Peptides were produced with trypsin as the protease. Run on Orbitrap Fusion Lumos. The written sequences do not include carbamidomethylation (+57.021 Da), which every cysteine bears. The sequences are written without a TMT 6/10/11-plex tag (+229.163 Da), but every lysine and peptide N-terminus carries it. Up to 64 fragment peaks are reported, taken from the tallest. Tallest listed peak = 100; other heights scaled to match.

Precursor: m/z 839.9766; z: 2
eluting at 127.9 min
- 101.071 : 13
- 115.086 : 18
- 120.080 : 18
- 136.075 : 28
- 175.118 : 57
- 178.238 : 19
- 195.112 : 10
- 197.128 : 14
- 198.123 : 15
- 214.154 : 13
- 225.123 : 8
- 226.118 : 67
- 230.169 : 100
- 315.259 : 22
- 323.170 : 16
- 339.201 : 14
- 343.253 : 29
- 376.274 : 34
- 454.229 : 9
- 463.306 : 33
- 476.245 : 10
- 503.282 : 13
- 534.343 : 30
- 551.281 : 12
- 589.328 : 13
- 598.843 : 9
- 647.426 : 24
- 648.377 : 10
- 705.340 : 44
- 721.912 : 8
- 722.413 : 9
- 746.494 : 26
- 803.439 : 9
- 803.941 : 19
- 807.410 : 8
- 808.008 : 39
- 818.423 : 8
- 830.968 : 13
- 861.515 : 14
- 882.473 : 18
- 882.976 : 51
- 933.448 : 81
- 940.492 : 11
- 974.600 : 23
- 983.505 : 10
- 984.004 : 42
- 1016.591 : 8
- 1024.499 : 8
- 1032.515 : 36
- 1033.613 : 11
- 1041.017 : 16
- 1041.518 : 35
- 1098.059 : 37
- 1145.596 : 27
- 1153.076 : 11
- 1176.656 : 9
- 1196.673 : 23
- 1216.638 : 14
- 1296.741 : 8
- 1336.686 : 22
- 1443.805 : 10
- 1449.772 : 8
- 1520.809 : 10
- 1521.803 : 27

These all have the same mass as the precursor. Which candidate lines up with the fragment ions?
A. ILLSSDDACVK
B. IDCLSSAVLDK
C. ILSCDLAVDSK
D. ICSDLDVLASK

Choice D, ICSDLDVLASK.

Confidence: high, 99%
Fragment assignments: 230.169 intact tag | 933.448 b(6) | 705.340 b(4) | 1032.515 b(7) | 376.274 y(1) | 463.306 y(2) | 534.343 y(3) | 343.253 b(1) | 1145.596 b(8) | 746.494 y(5) | 647.426 y(4) | 974.600 y(7) | 1336.686 y(10) | 315.259 a(1) | 861.515 y(6) | 1216.638 b(9) | 830.968 prec-H2O++ | 503.282 b(2) | 1176.656 y(9) | 818.423 b(5)